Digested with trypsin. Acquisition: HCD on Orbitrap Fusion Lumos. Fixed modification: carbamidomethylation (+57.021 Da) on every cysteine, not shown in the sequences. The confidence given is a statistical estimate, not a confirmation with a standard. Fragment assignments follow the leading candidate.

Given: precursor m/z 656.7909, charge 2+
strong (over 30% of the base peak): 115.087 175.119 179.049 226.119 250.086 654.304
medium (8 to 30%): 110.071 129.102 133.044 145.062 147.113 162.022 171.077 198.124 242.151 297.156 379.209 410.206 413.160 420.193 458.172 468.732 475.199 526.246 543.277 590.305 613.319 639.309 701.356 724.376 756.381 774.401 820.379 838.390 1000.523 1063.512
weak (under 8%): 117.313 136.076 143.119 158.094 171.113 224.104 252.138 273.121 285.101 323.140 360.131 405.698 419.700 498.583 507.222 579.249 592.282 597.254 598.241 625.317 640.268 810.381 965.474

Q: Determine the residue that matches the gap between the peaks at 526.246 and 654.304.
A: Observed difference: 128.058. Matching residue: glutamine (Q). Residue mass: 128.059.

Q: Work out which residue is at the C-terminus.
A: Cysteine [C].

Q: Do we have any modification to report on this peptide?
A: Affirmative: oxidation on M4.

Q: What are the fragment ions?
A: 179.049 is y1, 250.086 is y2, 475.199 is y4, 242.151 is b2, 379.209 is b3, 526.246 is b4, 654.304 is b5, 838.390 is b7, 419.700 is b7²⁺, 458.172 is y4-NH3, 590.305 is b5-CH4SO, 820.379 is b7-H2O, 297.156 is internal PQA, 410.206 is internal QPSP, 413.160 is internal QHM[+15.9949], 110.071 is imm. H, 133.044 is imm. C(cam)

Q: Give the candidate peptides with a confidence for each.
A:
  IQHM[+15.9949]QPSPQAC | 0.99

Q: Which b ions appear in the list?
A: b2, b3, b4, b5 and b7.

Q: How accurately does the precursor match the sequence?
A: Calc. m/z 656.7923, error -2.1 ppm.